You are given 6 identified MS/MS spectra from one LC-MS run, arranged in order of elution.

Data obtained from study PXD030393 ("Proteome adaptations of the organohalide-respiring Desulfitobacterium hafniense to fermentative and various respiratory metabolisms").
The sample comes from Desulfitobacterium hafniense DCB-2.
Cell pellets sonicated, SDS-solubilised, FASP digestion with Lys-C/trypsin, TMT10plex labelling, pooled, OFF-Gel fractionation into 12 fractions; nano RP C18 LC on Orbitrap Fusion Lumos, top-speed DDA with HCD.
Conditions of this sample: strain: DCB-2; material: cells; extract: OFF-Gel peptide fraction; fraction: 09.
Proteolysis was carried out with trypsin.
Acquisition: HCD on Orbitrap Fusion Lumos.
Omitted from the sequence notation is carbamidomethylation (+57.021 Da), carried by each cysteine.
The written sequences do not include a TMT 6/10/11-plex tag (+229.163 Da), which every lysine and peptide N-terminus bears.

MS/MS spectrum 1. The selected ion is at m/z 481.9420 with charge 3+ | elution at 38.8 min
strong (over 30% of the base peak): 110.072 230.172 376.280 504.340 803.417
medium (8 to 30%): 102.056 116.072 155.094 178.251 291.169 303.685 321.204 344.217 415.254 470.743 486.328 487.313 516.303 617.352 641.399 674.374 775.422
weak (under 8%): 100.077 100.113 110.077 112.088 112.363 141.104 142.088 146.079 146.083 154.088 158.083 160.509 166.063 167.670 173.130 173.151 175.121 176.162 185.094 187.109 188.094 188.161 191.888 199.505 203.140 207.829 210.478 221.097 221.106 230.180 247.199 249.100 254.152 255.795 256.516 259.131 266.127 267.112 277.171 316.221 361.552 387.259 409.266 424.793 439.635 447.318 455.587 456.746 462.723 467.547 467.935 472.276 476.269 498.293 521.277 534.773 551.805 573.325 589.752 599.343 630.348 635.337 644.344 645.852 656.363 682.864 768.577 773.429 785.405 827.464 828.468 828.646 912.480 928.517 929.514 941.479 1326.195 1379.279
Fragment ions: 102.056 imm. E; 110.072 imm. H; 230.172 cleaved tag; 249.100 internal-EH-H2O; 266.127 internal-HQ; 267.112 internal-EH; 316.221 a1; 321.204 y3^2; 344.217 b1; 376.280 y1; 387.259 a2; 415.254 b2; 470.743 b7^2; 476.269 p-NH3^3; 486.328 y2-H2O; 487.313 y2-NH3; 498.293 b3-H2O; 504.340 y2; 516.303 b3; 534.773 b8^2; 599.343 b4-H2O; 617.352 b4; 641.399 y3; 656.363 b5-H2O; 674.374 b5; 775.422 a6; 785.405 b6-H2O; 803.417 b6; 827.464 y5; 928.517 y6; 929.514 y6+i
ID: NATTGEHQK (confidence 99%)
Protein: Uncharacterized protein (Dhaf_0992, B8FYG5)
Residues: 271-279
Neutral mass: 1442.804 Da

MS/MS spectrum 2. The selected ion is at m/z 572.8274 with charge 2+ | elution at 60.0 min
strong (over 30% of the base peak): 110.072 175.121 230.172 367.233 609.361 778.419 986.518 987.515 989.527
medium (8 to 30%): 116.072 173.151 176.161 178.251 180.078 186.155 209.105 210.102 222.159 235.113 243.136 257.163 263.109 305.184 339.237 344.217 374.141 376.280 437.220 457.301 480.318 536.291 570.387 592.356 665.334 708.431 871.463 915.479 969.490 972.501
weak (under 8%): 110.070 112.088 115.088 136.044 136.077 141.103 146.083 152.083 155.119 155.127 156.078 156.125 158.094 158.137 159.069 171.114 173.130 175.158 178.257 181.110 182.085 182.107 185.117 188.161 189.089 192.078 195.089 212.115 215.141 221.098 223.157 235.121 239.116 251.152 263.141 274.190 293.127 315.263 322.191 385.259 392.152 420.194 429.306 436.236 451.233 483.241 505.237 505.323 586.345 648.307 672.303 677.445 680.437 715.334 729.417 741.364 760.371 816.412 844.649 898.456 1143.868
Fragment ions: 110.072 imm. H; 112.088 imm. R-NH3; 158.094 y1-NH3; 175.121 y1; 230.172 cleaved tag; 257.163 y2-NH3; 274.190 y2; 339.237 a1; 367.233 b1; 374.141 internal-EVM(+31.99)-H2O; 392.152 internal-EVM(+31.99); 420.194 y3-NH3; 436.236 b5^2; 437.220 y3; 480.318 b2; 505.237 internal-IEVM(+31.99); 536.291 y4; 609.361 b3; 648.307 y5-NH3; 665.334 y5; 680.437 a4; 708.431 b4; 778.419 y6; 871.463 b5
ID: HIEVM(+31.99)VR (confidence 90%)
Protein: DNA-directed RNA polymerase subunit beta' (rpoC, Q250N9)
Residues: 1026-1032
Neutral mass: 1143.640 Da

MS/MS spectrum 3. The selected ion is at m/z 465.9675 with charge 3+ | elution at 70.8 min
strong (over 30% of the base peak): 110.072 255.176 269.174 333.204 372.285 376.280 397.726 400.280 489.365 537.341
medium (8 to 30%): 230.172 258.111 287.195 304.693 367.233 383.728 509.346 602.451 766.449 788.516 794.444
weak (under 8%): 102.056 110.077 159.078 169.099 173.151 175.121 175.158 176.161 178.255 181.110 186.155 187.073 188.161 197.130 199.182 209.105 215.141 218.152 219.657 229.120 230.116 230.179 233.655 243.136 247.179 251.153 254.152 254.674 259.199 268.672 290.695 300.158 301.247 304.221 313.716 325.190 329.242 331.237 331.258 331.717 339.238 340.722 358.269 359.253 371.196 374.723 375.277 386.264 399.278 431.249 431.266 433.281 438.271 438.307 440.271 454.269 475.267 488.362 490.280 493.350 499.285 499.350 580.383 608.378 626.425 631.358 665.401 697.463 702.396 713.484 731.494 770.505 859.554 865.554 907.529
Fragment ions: 110.072 imm. H; 159.078 internal-GQ(+0.98)-CO; 181.110 internal-HA-CO; 187.073 internal-GQ(+0.98); 209.105 internal-HA; 215.141 internal-Q(+0.98)I-CO; 230.172 cleaved tag; 243.136 internal-Q(+0.98)I; 251.153 internal-LH; 258.111 internal-AGQ(+0.98); 259.199 a1; 269.174 b3^2; 287.195 b1; 300.158 internal-GQ(+0.98)I; 304.693 b4^2; 333.204 b5^2; 358.269 y1-H2O; 359.253 y1-NH3; 371.196 internal-AGQ(+0.98)I; 372.285 a2; 376.280 y1; 397.726 b6^2; 400.280 b2; 454.269 b7^2; 489.365 y2; 509.346 a3; 537.341 b3; 580.383 a4; 602.451 y3; 608.378 b4; 665.401 b5; 713.484 y4-H2O; 731.494 y4; 766.449 a6; 788.516 y5; 794.444 b6; 859.554 y6; 907.529 b7
ID: GLHAGQ(+0.98)IIK (confidence 99%)
Protein: Alanine--tRNA ligase (alaS, Q24UT2)
Residues: 824-832
Neutral mass: 1394.881 Da

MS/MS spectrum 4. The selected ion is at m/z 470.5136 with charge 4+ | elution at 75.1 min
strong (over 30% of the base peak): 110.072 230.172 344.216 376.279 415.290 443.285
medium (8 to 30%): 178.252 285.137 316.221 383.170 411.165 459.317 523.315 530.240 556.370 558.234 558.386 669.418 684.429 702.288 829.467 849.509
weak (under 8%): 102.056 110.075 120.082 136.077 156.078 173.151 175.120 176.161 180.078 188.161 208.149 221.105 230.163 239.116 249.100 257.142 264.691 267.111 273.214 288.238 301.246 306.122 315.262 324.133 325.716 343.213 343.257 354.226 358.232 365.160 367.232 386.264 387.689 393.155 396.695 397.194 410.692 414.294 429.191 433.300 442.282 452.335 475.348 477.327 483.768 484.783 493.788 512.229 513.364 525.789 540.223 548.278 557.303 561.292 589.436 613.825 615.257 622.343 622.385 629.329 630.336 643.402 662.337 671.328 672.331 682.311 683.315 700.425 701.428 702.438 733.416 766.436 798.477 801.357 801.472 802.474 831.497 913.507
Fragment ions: 102.056 imm. E; 110.072 imm. H; 120.082 imm. F; 230.172 cleaved tag; 239.116 internal-EH-CO; 249.100 internal-EH-H2O; 257.142 internal-HF-CO; 267.111 internal-EH; 285.137 internal-HF; 306.122 internal-GEH-H2O; 316.221 a1; 324.133 internal-GEH; 344.216 b1; 376.279 y1; 411.165 internal-SGEH; 415.290 a2; 443.285 b2; 483.768 b7^2; 525.789 y6^2; 556.370 b3; 557.303 b8^2; 643.402 b4; 662.337 y9^2; 700.425 b5; 766.436 y4; 801.472 a6; 829.467 b6; 913.507 y5
ID: NVISGEHFQVM(+31.99)K (confidence 90%)
Protein: Adenosylhomocysteinase (ahcY, B8G010)
Residues: 285-296
Neutral mass: 1878.025 Da

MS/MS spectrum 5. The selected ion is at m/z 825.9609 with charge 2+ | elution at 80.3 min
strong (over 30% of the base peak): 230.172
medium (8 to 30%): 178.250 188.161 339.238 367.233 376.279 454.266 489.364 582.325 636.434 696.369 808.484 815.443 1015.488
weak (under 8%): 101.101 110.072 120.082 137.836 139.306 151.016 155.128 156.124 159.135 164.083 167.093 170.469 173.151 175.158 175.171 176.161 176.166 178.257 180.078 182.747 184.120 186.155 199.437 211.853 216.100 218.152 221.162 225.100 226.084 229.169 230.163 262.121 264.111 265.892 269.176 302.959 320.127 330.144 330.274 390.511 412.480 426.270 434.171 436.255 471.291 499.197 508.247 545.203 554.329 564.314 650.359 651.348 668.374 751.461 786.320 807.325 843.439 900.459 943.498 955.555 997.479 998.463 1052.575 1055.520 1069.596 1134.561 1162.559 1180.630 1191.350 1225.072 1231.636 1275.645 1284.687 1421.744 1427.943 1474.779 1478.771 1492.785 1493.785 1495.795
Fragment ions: 110.072 imm. H; 120.082 imm. F; 216.100 internal-SQ; 230.172 cleaved tag; 262.121 internal-NF; 320.127 internal-FGD; 330.144 internal-SQN; 339.238 a1; 367.233 b1; 376.279 y1; 426.270 a2; 434.171 internal-NFGD; 436.255 b2-H2O; 454.266 b2; 489.364 y2; 508.247 b7^2; 554.329 a3; 564.314 b3-H2O; 582.325 b3; 636.434 y3; 668.374 a4; 696.369 b4; 751.461 y4; 808.484 y5; 815.443 a5; 843.439 b5; 900.459 b6; 955.555 y6; 997.479 b7-H2O; 998.463 b7-NH3; 1015.488 b7; 1052.575 y7-NH3; 1069.596 y7; 1134.561 a8; 1162.559 b8; 1180.630 y8-NH3; 1275.645 b9; 1284.687 y9
ID: HSQNFGDFLK (confidence 99%)
Protein: 4Fe-4S ferredoxin (Dhaf_0249, B8G0P8)
Residues: 447-456
Neutral mass: 1649.907 Da

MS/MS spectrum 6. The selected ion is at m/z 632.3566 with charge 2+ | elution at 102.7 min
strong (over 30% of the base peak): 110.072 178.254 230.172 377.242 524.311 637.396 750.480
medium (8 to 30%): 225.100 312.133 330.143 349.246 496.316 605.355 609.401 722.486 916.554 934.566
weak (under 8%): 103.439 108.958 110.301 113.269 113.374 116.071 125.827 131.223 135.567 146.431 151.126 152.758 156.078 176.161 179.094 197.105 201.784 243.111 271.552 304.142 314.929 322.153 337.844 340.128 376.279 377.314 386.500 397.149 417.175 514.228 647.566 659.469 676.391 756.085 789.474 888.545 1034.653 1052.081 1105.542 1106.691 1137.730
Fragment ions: 110.072 imm. H; 197.105 internal-SH-CO; 225.100 internal-SH; 230.172 cleaved tag; 304.142 internal-PSH-H2O; 312.133 y3-H2O; 322.153 internal-PSH; 330.143 y3; 349.246 a1; 377.242 b1; 417.175 y4; 496.316 a2; 514.228 y5; 524.311 b2; 609.401 a3; 637.396 b3; 722.486 a4; 750.480 b4; 916.554 b6-H2O; 934.566 b6
ID: FFLIPSHSS (confidence 98%)
Protein: Nicotinate-nucleotide--dimethylbenzimidazole phosphoribosyltransferase (cobT, B8G2F3)
Residues: 301-309
Neutral mass: 1262.699 Da